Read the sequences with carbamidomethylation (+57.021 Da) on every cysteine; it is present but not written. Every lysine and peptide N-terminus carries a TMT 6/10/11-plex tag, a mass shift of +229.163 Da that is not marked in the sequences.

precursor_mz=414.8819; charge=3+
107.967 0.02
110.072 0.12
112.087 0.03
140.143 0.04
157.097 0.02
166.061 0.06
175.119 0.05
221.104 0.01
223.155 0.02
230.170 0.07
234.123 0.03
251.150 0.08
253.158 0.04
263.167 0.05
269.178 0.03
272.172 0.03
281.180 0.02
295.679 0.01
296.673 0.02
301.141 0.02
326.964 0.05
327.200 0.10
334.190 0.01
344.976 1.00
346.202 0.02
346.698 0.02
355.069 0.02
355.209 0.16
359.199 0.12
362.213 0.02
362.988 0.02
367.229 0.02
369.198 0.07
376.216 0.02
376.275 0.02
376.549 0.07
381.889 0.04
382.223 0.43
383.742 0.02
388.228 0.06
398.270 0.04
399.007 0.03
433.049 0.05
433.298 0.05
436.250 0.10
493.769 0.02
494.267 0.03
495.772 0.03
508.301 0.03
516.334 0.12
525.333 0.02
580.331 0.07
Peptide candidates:
- HS[+79.9663]PSPRPR, high
Calculated mass: 1241.6233 Da
Precursor mass error: +0.5 ppm
Share of listed intensity explained: 34%
Source protein: Serine/arginine repetitive matrix protein 1 (Srrm1, Q52KI8)
Species: Mus musculus
Order taken from the database: P3-S4, P5-R6
Annotated peaks: 382.223 [prec-98^3]; 355.209 [y6^2]; 359.199 [b5-98^2]; 110.072 [imm H]; 436.250 [b2-98]; 230.170 [tag ion]; 175.119 [y1]; 263.167 [y4^2]; 508.301 [y4-17]; 112.087 [imm R-17]; 272.172 [y2]; 367.229 [b1]; 346.202 [y6-18^2]; 346.698 [y6-17^2]

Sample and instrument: Origin (species): Mus musculus. The protein sample was treated with trypsin for digestion. The fragmentation method was HCD, and the measurements were made on Q Exactive Plus.